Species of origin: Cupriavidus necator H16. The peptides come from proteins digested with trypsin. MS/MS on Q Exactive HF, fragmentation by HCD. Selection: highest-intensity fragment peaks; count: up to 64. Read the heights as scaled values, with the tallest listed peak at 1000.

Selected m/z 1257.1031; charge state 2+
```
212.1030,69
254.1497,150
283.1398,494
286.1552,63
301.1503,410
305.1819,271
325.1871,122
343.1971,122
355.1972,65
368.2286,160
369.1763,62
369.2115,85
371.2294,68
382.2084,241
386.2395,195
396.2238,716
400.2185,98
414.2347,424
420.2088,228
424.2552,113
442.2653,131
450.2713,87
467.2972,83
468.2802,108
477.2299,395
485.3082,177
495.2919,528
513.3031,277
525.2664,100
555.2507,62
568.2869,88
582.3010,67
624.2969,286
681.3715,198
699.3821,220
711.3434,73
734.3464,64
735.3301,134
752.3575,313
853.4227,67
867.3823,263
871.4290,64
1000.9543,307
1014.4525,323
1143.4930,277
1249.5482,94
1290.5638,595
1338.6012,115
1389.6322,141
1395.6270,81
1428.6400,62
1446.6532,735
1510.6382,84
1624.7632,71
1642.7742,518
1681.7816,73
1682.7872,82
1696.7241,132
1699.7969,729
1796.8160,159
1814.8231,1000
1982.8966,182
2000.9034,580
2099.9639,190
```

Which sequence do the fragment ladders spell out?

The precursor appears at m/z 1257.1031 with charge 2+; its neutral mass is 2512.192 Da.

Stepping through the y ions from the C-terminus, beginning from water plus a proton (19.018):
y? 305.1819: +286.1641 = a gap, not read here
y? 420.2088: +115.0269 = possibly D
y? 477.2299: +57.0211 = G
y? 624.2969: +147.0670 = F
y? 752.3575: +128.0606 = Q
y? 867.3823: +115.0248 = D
y? 1014.4525: +147.0702 = F
y? 1143.4930: +129.0405 = E
y? 1290.5638: +147.0708 = F
y? 1389.6322: +99.0684 = V
y? 1446.6532: +57.0210 = G
y? 1642.7742: +196.1210 = a gap that could be P + V
y? 1699.7969: +57.0227 = G
y? 1814.8231: +115.0262 = possibly D
y? 2000.9034: +186.0803 = W
y? 2099.9639: +99.0605 = V
From the last y ion to the whole peptide (MH+): 413.24 = a gap, not read here

Take a proton (1.007) as the start and read the b series from the N-terminus:
b? 301.1503: +300.1430 = a gap, not read here
b? 414.2347: +113.0844 = L/I
b? 513.3031: +99.0684 = V
b? 699.3821: +186.0790 = W
b? 871.4290: +172.0469 = a gap that could be D + G

What the steps support is {300.1430}LVW{115.0262}G{196.1210}GVFEFDQFG{115.0269}{286.1641}; they leave the rest open. I and L are not distinguished.

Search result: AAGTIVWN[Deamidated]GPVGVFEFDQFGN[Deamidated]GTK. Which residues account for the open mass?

Gap 300.1430 -> AAGT (300.143)
Gap 115.0262 -> N[Deamidated] (115.027)
Gap 196.1210 -> PV (196.121)
Gap 115.0269 -> N[Deamidated] (115.027)
Gap 286.1641 -> GTK (286.164)
Whole peptide: calculated 2512.191 Da, measured 2512.192.

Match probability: 0.99
Peaks accounted for: 305.18 -> y3, 420.21 -> y4, 477.23 -> y5, 624.30 -> y6, 752.36 -> y7, 867.38 -> y8, 1014.45 -> y9, 1143.49 -> y10, 1290.56 -> y11, 1389.63 -> y12, 1446.65 -> y13, 1642.77 -> y15, 1699.80 -> y16, 1814.82 -> y17, 2000.90 -> y18, 1000.95 -> y18^2+, 2099.96 -> y19, 301.15 -> b4, 414.23 -> b5, 513.30 -> b6, 699.38 -> b7, 871.43 -> b9, 734.35 -> y7-18, 735.33 -> y7-17, 1428.64 -> y13-18, 1624.76 -> y15-18, 1681.78 -> y16-18, 1796.82 -> y17-18, 1982.90 -> y18-18, 283.14 -> b4-18, 396.22 -> b5-18, 495.29 -> b6-18, 681.37 -> b7-18, 853.42 -> b9-18, 386.24 -> a5, 485.31 -> a6, 254.15 -> internal-GPV, 286.16 -> internal-VW, 343.20 -> internal-AGTI, 369.18 -> internal-N[Deamidated]GPV, 371.23 -> internal-GTIV, 1682.79 -> y16-18 isotope